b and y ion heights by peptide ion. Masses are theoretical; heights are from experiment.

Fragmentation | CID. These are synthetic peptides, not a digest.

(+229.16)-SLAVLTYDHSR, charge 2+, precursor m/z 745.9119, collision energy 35
• 262.15 → 20 = y(2)
• 317.20 → 210 = b(1)
• 339.15 → 20 = y(5)^2
• 399.21 → 999 = y(3)
• 430.29 → 200 = b(2)
• 501.32 → 340 = b(3)
• 514.24 → 40 = y(4)
• 587.81 → 40 = y(10)^2
• 600.39 → 380 = b(4)
• 615.34 → 110 = b(9)^2
• 658.86 → 160 = b(10)^2
• 677.30 → 50 = y(5)
• 713.48 → 320 = b(5)
• 778.35 → 190 = y(6)
• 814.52 → 130 = b(6)
• 891.43 → 270 = y(7)
• 977.59 → 40 = b(7)
• 990.50 → 170 = y(8)
• 1061.54 → 200 = y(9)
• 1092.61 → 949 = b(8)
• 1174.62 → 80 = y(10)
• 1229.67 → 30 = b(9)
• 1316.70 → 80 = b(10)

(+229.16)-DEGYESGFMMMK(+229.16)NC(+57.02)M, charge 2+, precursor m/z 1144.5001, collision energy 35
• 345.20 → 170 = b(1)
• 474.24 → 330 = b(2)
• 531.26 → 220 = b(3)
• 694.32 → 509 = b(4)
• 781.39 → 470 = y(4)
• 823.37 → 799 = b(5)
• 910.40 → 330 = b(6)
• 912.43 → 549 = y(5)
• 932.94 → 480 = b(12)^2
• 967.42 → 340 = b(7)
• 972.41 → 10 = y(14)^2
• 989.96 → 529 = b(13)^2
• 1043.47 → 599 = y(6)
• 1069.97 → 230 = b(14)^2
• 1114.49 → 400 = b(8)
• 1174.51 → 529 = y(7)
• 1245.53 → 559 = b(9)
• 1321.58 → 250 = y(8)
• 1376.57 → 470 = b(10)
• 1378.60 → 579 = y(9)
• 1465.63 → 999 = y(10)
• 1507.61 → 270 = b(11)
• 1594.68 → 360 = y(11)
• 1757.74 → 100 = y(12)
• 1814.76 → 370 = y(13)
• 1864.87 → 30 = b(12)
• 1943.80 → 220 = y(14)
• 1978.91 → 10 = b(13)

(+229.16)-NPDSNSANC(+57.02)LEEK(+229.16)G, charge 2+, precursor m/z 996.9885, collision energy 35
• 344.21 → 406 = b(1)
• 433.30 → 312 = y(2)
• 441.27 → 62 = b(2)
• 539.77 → 47 = y(7)^2
• 556.29 → 999 = b(3)
• 562.34 → 281 = y(3)
• 575.29 → 16 = y(8)^2
• 618.81 → 31 = y(9)^2
• 643.32 → 94 = b(4)
• 675.83 → 47 = y(10)^2
• 691.38 → 219 = y(4)
• 719.35 → 47 = y(11)^2
• 757.37 → 203 = b(5)
• 776.86 → 47 = y(12)^2
• 804.47 → 219 = y(5)
• 825.39 → 359 = y(13)^2
• 844.40 → 156 = b(6)
• 915.44 → 140 = b(7)
• 959.47 → 406 = b(13)^2
• 964.50 → 656 = y(6)
• 1029.48 → 94 = b(8)
• 1078.54 → 203 = y(7)
• 1149.58 → 187 = y(8)
• 1189.51 → 109 = b(9)
• 1236.61 → 203 = y(9)
• 1302.59 → 94 = b(10)
• 1350.65 → 94 = y(10)
• 1431.64 → 265 = b(11)
• 1437.68 → 827 = y(11)
• 1552.71 → 31 = y(12)
• 1560.68 → 187 = b(12)
• 1649.76 → 468 = y(13)

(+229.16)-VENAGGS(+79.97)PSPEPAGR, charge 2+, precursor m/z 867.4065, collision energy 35
• 303.18 → 10 = y(3)
• 329.24 → 40 = b(1)
• 400.23 → 190 = y(4)
• 405.71 → 10 = y(8)^2
• 458.28 → 70 = b(2)
• 489.21 → 20 = y(9)^2
• 517.72 → 20 = y(10)^2
• 529.27 → 20 = y(5)
• 546.23 → 20 = y(11)^2
• 572.32 → 80 = b(3)
• 581.75 → 30 = y(12)^2
• 626.33 → 200 = y(6)
• 643.36 → 70 = b(4)
• 700.38 → 60 = b(5)
• 703.29 → 70 = y(14)^2
• 713.36 → 60 = y(7)
• 757.40 → 80 = b(6)
• 810.41 → 999 = y(8)
• 924.40 → 20 = b(7)
• 977.41 → 30 = y(9)
• 1021.46 → 10 = b(8)
• 1034.43 → 20 = y(10)
• 1091.45 → 80 = y(11)
• 1108.49 → 20 = b(9)
• 1162.49 → 30 = y(12)
• 1205.54 → 20 = b(10)
• 1276.53 → 20 = y(13)
• 1334.58 → 80 = b(11)
• 1405.57 → 20 = y(14)
• 1559.69 → 50 = b(14)

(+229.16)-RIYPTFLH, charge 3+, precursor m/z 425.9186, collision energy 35
• 156.08 → 170 = y(1)
• 269.16 → 10 = y(2)
• 331.71 → 10 = b(3)^2
• 386.27 → 10 = b(1)
• 416.23 → 10 = y(3)
• 430.76 → 20 = b(5)^2
• 504.30 → 320 = b(6)^2
• 517.28 → 30 = y(4)
• 560.84 → 999 = b(7)^2
• 614.33 → 20 = y(5)
• 1007.59 → 50 = b(6)

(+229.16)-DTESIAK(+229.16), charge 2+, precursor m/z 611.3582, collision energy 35
• 324.22 → 70 = y(4)^2
• 345.20 → 589 = b(1)
• 376.28 → 729 = y(1)
• 439.26 → 10 = y(6)^2
• 446.24 → 260 = b(2)
• 447.31 → 909 = y(2)
• 560.40 → 350 = y(3)
• 575.29 → 869 = b(3)
• 647.43 → 999 = y(4)
• 662.32 → 500 = b(4)
• 775.40 → 480 = b(5)
• 776.47 → 480 = y(5)
• 846.44 → 490 = b(6)
• 877.52 → 759 = y(6)